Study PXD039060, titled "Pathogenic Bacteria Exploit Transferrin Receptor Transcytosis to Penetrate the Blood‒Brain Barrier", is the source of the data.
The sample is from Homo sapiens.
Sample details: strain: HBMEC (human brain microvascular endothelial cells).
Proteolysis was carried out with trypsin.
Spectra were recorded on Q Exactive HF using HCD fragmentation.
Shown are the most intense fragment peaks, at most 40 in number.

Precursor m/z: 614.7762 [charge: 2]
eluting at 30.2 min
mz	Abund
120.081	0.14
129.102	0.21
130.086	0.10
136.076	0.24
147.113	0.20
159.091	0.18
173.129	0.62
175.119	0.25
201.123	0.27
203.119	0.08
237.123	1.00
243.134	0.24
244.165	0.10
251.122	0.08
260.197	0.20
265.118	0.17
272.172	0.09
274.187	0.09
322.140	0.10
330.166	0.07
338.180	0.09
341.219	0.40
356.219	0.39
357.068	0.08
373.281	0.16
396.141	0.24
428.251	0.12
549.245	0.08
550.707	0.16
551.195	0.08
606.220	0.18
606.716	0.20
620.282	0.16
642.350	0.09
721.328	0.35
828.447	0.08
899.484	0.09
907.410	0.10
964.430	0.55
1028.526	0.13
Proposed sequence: TYGWTANMER 99%
Modified residues: none
Chemical formula: C53H77N15O17S
Matched intensity: 39%
Bonds covered: 6 of 9
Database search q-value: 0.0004
Measured neutral mass: 1227.538 Da
Peptide ends: one end was not made by the enzyme
Order not shown by the fragments: T1-Y2, N7-E9
Marked peaks: 136.076 [imm. Y], 159.091 [imm. W], 175.119 [y1], 237.123 [a2], 265.118 [b2], 322.140 [b3], 549.245 [y4], 620.282 [y5], 721.328 [y6], 907.410 [y7], 964.430 [y8]